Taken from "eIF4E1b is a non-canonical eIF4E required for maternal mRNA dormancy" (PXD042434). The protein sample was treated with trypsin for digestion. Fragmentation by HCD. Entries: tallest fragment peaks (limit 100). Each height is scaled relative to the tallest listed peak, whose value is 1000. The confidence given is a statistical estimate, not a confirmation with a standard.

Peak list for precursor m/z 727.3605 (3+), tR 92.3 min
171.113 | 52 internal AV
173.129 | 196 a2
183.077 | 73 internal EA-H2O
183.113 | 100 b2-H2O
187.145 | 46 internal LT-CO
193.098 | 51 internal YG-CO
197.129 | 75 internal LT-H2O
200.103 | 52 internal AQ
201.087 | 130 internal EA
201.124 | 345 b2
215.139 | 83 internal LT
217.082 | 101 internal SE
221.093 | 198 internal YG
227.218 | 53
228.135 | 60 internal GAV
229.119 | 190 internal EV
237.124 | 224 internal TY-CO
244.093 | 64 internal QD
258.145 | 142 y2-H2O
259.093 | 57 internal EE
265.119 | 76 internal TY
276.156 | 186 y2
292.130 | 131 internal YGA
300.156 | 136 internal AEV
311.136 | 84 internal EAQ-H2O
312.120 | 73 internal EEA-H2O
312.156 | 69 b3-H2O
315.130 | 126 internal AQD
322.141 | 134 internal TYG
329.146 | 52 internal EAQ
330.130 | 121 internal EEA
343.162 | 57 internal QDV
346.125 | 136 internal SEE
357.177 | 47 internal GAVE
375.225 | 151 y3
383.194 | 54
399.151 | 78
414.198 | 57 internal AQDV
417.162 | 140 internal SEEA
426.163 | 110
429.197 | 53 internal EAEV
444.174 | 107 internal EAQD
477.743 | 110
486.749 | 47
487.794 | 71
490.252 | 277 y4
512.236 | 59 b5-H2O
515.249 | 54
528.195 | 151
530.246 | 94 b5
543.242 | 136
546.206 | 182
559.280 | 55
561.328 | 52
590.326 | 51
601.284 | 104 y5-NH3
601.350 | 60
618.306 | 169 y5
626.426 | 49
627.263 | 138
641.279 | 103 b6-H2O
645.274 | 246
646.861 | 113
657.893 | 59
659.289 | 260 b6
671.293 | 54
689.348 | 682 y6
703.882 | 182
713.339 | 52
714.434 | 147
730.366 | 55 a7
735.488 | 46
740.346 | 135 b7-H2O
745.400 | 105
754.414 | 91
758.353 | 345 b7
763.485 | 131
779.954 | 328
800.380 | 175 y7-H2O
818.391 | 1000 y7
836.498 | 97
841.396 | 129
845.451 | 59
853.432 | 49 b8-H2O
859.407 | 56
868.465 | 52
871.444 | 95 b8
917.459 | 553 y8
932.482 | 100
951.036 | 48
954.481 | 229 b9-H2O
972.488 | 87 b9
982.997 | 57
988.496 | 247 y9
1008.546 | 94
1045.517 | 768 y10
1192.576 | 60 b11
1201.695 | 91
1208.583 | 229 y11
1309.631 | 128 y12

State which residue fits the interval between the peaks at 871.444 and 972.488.
Here the gap is 101.044, a match for threonine (T) with its residue mass of 101.048.

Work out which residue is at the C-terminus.
The residue is lysine (K).

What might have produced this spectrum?
ISEEAEVLTYGAVEAQDVEK
Posterior probability: 0.99

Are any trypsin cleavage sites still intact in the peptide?
Missed sites: 0.

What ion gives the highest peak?
m/z 818.391: y7, the last 7 residues (EAQDVEK), charge 1+.

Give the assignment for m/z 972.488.
At m/z 972.488: b9, corresponding to the first 9 residues (ISEEAEVLT), charge 1+.

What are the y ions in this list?
y2, y3, y4, y5, y6, y7, y8, y9, y10, y11 and y12.